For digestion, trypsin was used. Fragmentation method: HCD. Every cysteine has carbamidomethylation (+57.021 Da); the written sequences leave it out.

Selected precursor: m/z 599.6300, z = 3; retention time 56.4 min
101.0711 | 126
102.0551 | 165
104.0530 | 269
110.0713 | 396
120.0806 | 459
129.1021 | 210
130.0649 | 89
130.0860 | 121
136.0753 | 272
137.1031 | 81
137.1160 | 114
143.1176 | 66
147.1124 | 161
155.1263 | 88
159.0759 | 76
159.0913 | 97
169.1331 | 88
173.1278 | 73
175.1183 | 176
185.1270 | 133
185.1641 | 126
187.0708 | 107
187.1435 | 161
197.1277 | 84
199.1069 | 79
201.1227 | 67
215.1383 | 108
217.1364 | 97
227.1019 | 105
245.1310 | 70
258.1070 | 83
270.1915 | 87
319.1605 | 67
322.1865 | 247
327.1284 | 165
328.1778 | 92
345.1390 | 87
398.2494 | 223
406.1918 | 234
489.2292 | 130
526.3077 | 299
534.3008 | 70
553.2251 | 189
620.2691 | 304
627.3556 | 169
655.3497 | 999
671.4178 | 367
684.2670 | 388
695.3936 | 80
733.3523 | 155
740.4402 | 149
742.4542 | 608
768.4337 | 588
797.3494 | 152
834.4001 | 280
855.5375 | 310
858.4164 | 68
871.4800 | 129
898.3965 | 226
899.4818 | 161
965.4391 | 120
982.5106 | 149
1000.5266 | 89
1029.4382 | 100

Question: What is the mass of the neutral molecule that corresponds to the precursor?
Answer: The neutral mass is 1795.868 Da, from (m/z − 1.00728) × 3.

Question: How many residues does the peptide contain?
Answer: 15 residues in total.

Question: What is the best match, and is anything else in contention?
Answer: {"RLQQELMTLMM[Oxidation]SGDK": "85%"}

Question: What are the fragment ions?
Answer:
101.07: imm Q
102.06: imm E
104.05: imm M
129.10: y1-H2O
130.09: y1-NH3
147.11: y1
270.19: b2
319.16: y3
328.18: b5++
398.25: b3
406.19: y4
489.23: y5-CH4SO
526.31: b4
553.23: y5
620.27: y6-CH4SO
627.36: a5
655.35: b5
684.27: y6
733.35: y7-CH4SO
740.44: a6
768.43: b6
797.35: y7
834.40: y8-CH4SO
871.48: a7
898.40: y8
899.48: b7
965.44: y9-CH4SO
982.51: b8-H2O
1000.53: b8
1029.44: y9

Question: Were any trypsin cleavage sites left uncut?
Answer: Yes; the enzyme missed 1, after R1.